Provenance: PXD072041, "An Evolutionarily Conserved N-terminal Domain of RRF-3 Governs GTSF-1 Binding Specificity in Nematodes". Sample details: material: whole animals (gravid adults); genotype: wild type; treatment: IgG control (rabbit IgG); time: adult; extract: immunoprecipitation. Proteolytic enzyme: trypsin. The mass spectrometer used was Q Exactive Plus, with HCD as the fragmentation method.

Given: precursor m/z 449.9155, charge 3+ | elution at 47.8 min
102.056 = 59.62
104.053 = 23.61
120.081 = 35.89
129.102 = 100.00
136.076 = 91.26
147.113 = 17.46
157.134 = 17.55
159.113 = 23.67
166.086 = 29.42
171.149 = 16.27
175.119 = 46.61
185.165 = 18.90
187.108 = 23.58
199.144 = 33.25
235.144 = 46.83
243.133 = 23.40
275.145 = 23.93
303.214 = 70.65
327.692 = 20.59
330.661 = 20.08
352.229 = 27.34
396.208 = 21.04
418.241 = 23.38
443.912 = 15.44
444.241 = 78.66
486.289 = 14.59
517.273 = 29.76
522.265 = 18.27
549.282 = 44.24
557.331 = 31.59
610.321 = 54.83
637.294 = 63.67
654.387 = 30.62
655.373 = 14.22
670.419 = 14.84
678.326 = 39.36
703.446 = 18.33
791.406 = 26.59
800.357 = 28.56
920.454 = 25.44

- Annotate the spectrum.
  102.056  Imm-E
104.053  Imm-M
159.113  internal SV-28
175.119  y1
187.108  internal SV
243.133  internal IE
275.145  y4(2+)
303.214  y2
330.661  y5-18(2+)
396.208  y6(2+)
418.241  y3
443.912  precursor-18(3+)
444.241  precursor-17(3+)
517.273  y8(2+)
549.282  y4
557.331  b5
610.321  y10(2+)
670.419  b6
678.326  y5
791.406  y6
920.454  y7

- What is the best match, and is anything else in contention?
  1. KSVIELEMDKR 0.99

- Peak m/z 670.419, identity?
  m/z 670.419 is b6: the first 6 residues (KSVIEL), charge 1+.

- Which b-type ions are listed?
  b5 and b6.